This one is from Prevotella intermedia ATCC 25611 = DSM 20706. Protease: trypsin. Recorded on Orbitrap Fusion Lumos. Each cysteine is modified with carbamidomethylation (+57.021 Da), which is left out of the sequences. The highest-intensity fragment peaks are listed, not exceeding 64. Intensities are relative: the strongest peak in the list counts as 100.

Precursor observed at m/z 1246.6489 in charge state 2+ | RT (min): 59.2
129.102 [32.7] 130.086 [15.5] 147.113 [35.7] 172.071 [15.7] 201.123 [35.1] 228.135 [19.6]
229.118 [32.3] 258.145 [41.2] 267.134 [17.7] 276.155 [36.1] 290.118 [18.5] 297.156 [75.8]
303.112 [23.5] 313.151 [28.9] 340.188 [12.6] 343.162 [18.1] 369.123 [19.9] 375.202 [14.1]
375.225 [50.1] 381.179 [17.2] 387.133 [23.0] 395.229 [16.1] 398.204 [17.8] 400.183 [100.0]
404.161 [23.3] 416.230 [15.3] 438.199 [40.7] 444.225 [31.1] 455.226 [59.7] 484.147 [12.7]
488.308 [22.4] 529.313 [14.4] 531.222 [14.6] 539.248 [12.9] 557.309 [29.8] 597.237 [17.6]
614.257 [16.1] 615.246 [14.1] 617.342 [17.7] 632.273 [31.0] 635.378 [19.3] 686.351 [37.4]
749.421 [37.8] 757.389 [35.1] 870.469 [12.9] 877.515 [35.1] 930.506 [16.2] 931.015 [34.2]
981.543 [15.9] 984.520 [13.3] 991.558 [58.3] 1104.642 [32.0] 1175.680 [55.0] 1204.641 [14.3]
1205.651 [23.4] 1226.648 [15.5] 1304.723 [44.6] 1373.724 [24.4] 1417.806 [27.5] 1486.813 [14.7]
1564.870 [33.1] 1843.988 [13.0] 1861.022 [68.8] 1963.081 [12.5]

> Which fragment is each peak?
147.113 y1, 276.155 y2, 375.225 y3, 488.308 y4, 635.378 y5, 749.421 y6, 877.515 y7, 991.558 y8, 1104.642 y9, 1175.680 y10, 1304.723 y11, 1417.806 y12, 1564.870 y13, 1861.022 y16, 931.015 y16^2, 981.543 y17^2, 229.118 b2, 343.162 b3, 400.183 b4, 531.222 b5, 632.273 b6, 129.102 y1-H2O, 130.086 y1-NH3, 258.145 y2-H2O, 1843.988 y16-NH3, 614.257 b6-H2O, 615.246 b6-NH3, 201.123 a2, 172.071 int. NG, 228.135 int. LN, 290.118 int. GMT, 297.156 int. PAQ, 303.112 int. NGM, 375.202 int. NFI, 398.204 int. TPAQ, 404.161 int. NGMT, 444.225 int. PAQF, 557.309 int. PAQFL, 686.351 int. PAQFLE

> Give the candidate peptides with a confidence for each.
DLNGMTPAQFLEALNKNFIVEK
Certainty: near certain
Alternative assignments: none

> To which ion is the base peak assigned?
The signal at m/z 400.183 corresponds to b4, namely the first 4 residues (DLNG), charge 1+.

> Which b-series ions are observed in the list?
b2, b3, b4, b5 and b6.

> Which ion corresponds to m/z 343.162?
The peak at m/z 343.162 is assigned to b3, which represents the first 3 residues (DLN), charge 1+.